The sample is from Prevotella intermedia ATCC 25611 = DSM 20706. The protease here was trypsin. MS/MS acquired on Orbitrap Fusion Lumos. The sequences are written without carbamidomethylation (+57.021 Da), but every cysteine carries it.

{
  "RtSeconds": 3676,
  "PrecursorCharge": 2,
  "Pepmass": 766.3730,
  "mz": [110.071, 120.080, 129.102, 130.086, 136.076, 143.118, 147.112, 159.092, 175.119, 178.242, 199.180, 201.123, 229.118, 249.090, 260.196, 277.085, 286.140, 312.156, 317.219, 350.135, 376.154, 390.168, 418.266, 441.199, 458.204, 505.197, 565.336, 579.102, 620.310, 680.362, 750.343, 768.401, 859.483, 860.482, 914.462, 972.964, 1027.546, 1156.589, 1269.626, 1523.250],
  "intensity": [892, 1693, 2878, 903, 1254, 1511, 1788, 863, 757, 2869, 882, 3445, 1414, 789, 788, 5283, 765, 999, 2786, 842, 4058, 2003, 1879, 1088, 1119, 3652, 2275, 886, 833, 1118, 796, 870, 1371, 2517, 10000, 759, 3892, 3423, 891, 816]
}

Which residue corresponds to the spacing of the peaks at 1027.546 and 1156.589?
The gap equals 129.043 and corresponds to glutamate (E), which has a residue mass of 129.043.

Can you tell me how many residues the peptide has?
13 residues in total.

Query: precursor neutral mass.
Taking the proton mass 1.00728 off the m/z and then multiplying by 2 gives 1530.731 Da.

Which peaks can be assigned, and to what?
y1 +K = 147.11; y2 +L = 260.20; y3 +G = 317.22; y4 +T = 418.27; y5 +F = 565.34; y6 +D = 680.36; y8 +FS = 914.46; y9 +I = 1027.55; y10 +E = 1156.59; b2 +DL = 229.12; b3 +M(+15.99) = 376.15; b4 +E = 505.20; y1-H2O = 129.10; y1-NH3 = 130.09; b3-CH4SO = 312.16; b4-CH4SO = 441.20; a2 = 201.12; M(+15.99)E-CO internal = 249.09; M(+15.99)E internal = 277.09; FSD internal = 350.14; LM(+15.99)E internal = 390.17; imm F = 120.08

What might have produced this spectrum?
* DLM(+15.99)EIFSDFTGLK (confidence 0.99)

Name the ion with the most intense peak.
m/z 914.462 is assigned as y8, that is, the last 8 residues (FSDFTGLK), charge 1+.

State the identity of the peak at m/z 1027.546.
The m/z 1027.546 peak is y9, meaning the last 9 residues (IFSDFTGLK), charge 1+.

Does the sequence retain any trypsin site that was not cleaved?
Zero missed sites.